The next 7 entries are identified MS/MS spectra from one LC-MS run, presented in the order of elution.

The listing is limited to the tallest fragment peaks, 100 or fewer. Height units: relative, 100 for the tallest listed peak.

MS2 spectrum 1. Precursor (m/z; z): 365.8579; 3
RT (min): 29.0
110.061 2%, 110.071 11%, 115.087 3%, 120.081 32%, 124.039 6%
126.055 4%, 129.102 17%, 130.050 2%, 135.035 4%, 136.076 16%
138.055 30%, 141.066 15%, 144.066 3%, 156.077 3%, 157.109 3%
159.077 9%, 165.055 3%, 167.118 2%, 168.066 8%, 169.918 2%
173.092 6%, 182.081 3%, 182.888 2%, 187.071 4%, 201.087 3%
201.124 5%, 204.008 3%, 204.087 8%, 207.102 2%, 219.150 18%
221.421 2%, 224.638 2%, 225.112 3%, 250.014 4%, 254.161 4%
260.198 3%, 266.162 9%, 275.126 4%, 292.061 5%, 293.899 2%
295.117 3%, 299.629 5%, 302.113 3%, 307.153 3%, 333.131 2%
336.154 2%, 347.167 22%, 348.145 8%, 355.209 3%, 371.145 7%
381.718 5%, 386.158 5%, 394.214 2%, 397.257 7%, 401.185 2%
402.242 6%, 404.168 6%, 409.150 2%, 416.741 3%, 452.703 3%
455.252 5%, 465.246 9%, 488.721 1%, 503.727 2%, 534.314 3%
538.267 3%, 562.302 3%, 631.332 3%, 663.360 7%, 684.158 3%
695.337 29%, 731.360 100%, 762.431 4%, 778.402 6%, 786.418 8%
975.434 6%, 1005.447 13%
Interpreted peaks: 260.198: y2; 397.257: y3; 534.314: y4; 663.360: y5; 762.431: y6; 381.718: y6^2+; 455.252: y7^2+; 187.071: b2; 159.077: a2; 110.071: immonium H; 120.081: immonium F
Interpretation: GEFVEHHKI (high, 99%)
Precursor error: +0.9 ppm; Order taken from the database: G1-E2, K8-I9

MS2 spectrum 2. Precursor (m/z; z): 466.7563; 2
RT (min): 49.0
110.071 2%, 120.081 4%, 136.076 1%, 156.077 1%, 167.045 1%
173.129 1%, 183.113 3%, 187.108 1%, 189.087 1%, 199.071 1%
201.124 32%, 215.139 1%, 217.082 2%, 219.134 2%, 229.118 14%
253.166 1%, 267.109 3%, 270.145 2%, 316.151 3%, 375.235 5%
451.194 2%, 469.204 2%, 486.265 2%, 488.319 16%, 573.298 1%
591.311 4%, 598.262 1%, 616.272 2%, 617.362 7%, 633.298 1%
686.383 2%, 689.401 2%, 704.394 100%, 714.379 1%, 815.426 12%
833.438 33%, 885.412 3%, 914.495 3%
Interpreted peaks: 219.134: y2; 375.235: y3; 488.319: y4; 617.362: y5; 704.394: y6; 833.438: y7; 229.118: b2; 316.151: b3; 714.379: b6; 686.383: y6-18; 815.426: y7-18; 201.124: a2; 189.087: ES-28 internal; 199.071: ES-18 internal; 217.082: ES internal; 486.265: SELR internal
Interpretation: VESELRSI (high, 99%)
Precursor error: +0.6 ppm; Order taken from the database: S7-I8

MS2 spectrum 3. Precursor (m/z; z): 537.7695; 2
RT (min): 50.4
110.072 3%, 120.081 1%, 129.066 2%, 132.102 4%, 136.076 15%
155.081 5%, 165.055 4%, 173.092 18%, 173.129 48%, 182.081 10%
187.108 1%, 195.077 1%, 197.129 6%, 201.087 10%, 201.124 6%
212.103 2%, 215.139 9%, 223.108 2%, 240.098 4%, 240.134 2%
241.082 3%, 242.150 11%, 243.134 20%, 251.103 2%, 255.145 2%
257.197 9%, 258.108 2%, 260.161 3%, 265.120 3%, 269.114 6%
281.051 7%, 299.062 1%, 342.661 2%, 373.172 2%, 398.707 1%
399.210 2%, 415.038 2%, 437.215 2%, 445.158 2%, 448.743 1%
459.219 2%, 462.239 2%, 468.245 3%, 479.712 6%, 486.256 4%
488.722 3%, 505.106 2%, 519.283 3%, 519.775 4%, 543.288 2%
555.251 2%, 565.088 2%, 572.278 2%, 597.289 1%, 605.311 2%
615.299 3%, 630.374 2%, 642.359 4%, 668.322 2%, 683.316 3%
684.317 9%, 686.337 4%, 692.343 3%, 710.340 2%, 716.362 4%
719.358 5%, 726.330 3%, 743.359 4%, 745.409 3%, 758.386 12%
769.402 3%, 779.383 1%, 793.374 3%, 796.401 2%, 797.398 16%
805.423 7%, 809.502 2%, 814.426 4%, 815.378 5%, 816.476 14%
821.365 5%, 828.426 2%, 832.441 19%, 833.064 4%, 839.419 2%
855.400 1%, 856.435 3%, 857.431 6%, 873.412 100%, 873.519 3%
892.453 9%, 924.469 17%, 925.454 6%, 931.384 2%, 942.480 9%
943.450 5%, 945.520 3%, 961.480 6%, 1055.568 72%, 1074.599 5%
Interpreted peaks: 132.102: y1; 260.161: y2; 745.409: y6; 201.087: b2; 445.158: b4; 686.337: b6; 815.378: b7; 242.150: y2-18; 243.134: y2-17; 856.435: y7-18; 857.431: y7-17; 668.322: b6-18; 173.092: a2
Interpretation: AEEDKLEQI (fairly high, 90%)
Precursor error: +0.4 ppm; Order taken from the database: A1-E2, K5-L6
Another precursor seems to contribute: TVDARVYSY [z=2] - 182.081: y1; 201.124: b2; 269.114: y2; 543.288: b5; 642.359: b6; 758.386: y6; 805.423: b7; 873.412: y7; 892.453: b8

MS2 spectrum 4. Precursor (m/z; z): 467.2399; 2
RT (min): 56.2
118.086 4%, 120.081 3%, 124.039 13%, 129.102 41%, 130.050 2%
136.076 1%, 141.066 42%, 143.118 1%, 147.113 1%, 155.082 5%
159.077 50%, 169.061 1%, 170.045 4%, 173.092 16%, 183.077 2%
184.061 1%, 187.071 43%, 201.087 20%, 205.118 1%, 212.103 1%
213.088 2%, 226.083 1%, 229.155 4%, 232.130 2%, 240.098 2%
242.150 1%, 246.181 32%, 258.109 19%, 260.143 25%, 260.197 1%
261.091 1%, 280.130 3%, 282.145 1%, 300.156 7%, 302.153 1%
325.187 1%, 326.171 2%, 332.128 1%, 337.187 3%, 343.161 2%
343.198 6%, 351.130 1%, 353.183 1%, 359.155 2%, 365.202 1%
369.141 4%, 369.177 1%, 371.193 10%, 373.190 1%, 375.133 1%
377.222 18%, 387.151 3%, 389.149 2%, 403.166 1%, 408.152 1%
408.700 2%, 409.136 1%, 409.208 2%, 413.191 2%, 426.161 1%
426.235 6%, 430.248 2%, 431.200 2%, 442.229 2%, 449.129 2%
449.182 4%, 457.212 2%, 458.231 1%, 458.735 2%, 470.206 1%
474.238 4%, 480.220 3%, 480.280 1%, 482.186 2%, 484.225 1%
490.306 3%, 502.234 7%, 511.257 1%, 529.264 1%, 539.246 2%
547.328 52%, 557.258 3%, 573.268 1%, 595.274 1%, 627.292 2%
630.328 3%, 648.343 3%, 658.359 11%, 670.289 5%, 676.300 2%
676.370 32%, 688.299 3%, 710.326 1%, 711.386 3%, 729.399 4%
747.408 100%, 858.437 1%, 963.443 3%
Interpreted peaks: 118.086: y1; 246.181: y2; 377.222: y3; 490.306: y4; 547.328: y5; 676.370: y6; 747.408: y7; 187.071: b2; 258.109: b3; 387.151: b4; 557.258: b6; 688.299: b7; 408.700: b8^2+; 229.155: y2-17; 658.359: y6-18; 729.399: y7-18; 365.202: y7-18^2+; 858.437: y8-18; 169.061: b2-18; 240.098: b3-18; 369.141: b4-18; 426.161: b5-18; 539.246: b6-18; 670.289: b7-18; 159.077: a2; 359.155: a4; 529.264: a6; 458.231: precursor-18^2+; 173.092: EA-28 internal; 183.077: EA-18 internal; 201.087: EA internal; 260.143: MK internal; 282.145: EGL-18 internal; 300.156: EGL internal; 302.153: GLM internal; 371.193: AEGL internal; 430.248: GLMK internal
Interpretation: GEAEGLMKV (high, 99%)
Precursor error: +1.6 ppm; Order taken from the database: G1-E2

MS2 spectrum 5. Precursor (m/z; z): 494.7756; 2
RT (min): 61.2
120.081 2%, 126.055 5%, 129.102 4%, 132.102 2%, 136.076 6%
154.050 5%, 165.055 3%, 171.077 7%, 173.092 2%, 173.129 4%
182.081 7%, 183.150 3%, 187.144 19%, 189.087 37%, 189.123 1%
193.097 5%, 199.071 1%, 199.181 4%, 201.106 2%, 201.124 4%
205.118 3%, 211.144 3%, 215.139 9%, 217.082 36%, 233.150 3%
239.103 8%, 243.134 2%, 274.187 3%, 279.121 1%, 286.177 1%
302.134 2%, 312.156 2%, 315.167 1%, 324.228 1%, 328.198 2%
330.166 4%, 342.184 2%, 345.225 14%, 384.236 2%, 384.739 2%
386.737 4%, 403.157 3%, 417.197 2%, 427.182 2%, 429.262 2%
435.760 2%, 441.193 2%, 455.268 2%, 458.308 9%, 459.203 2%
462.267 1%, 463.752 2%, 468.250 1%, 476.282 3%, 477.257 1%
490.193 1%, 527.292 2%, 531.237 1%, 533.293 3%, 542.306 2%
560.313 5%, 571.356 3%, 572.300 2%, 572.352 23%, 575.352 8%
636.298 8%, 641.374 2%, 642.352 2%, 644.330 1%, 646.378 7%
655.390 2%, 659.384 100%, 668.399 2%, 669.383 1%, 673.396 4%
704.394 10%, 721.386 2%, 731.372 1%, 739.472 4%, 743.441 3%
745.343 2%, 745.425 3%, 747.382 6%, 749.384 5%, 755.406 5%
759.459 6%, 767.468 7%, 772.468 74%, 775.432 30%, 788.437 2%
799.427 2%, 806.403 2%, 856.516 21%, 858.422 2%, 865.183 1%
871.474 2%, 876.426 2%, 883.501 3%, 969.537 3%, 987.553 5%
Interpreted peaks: 274.187: y2; 345.225: y3; 458.308: y4; 572.352: y5; 659.384: y6; 772.468: y7; 386.737: y7^2+; 217.082: b2; 330.166: b3; 417.197: b4; 531.237: b5; 644.330: b6; 871.474: b8; 328.198: y3-17; 641.374: y6-18; 642.352: y6-17; 883.501: y8-18; 199.071: b2-18; 312.156: b3-18; 189.087: a2; 173.129: IS-28 internal; 201.124: IS internal; 215.139: EI-28 internal; 243.134: EI internal; 315.167: ISN internal
Interpretation: SEISNIARV (high, 99%)
Precursor error: +1.8 ppm; Order taken from the database: S1-E2

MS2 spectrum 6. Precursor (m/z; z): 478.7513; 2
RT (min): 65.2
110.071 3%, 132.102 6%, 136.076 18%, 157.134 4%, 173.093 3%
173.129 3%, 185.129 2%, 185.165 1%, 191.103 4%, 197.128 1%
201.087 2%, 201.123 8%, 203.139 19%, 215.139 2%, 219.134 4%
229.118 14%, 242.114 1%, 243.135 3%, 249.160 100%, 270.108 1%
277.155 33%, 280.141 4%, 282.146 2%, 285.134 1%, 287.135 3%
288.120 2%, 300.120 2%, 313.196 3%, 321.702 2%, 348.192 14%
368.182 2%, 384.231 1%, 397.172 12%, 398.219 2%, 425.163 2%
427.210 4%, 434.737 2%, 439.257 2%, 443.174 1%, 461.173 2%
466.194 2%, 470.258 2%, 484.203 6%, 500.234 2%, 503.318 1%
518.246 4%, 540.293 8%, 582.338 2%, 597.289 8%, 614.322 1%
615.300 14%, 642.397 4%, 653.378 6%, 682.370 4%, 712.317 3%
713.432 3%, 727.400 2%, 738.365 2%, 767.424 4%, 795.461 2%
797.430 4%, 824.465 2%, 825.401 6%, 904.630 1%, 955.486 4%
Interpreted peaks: 132.102: y1; 219.134: y2; 518.246: y5; 615.300: y6; 229.118: b2; 439.257: b4; 738.365: b7; 825.401: b8; 500.234: y5-18; 597.289: y6-18; 201.123: a2
Interpretation: VEIPPSDSI (high, 99%)
Precursor error: +1.9 ppm; Order taken from the database: V1-E2, P5-D7

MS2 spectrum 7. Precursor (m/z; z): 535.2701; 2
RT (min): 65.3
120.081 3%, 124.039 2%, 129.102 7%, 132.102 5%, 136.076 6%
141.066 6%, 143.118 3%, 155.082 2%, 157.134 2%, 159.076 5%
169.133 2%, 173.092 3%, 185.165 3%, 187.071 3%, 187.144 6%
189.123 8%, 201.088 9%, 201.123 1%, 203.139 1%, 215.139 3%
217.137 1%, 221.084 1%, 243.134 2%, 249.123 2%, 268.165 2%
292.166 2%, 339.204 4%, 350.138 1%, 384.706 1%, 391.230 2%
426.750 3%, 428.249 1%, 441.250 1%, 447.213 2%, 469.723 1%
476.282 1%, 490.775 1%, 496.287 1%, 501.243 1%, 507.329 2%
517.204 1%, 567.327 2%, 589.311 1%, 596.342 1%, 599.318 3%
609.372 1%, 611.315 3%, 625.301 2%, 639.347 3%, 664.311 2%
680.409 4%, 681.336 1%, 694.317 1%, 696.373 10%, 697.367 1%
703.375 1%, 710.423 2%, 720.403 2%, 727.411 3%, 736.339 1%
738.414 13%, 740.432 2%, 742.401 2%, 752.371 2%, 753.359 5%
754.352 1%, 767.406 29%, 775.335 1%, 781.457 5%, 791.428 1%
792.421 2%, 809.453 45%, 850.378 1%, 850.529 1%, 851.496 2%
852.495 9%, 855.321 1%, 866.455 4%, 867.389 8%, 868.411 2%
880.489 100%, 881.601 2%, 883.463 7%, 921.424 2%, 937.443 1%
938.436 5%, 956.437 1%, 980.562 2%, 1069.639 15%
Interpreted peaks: 132.102: y1; 203.139: y2; 720.403: y6; 883.463: y7; 187.071: b2; 350.138: b3; 625.301: b5; 753.359: b6; 867.389: b7; 938.436: b8; 469.723: b8^2+; 703.375: y6-17; 866.455: y7-17; 736.339: b6-17; 850.378: b7-17; 921.424: b8-17; 159.076: a2; 120.081: immonium F; 136.076: immonium Y
Interpretation: GEYKFQNAL (fairly high, 90%)
Precursor error: +1.5 ppm; Order taken from the database: G1-E2, K4-F5

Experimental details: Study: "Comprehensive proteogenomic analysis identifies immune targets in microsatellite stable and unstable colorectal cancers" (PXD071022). Species sampled: Homo sapiens. Experimental condition: material: primary tumor tissue (large intestine); clinical group: mucinous adenocarcinoma; extract: HLA class I peptides (W6/32 immunoprecipitation). Data were acquired on peptides that had not been treated with a protease. Acquired on Orbitrap Ascend.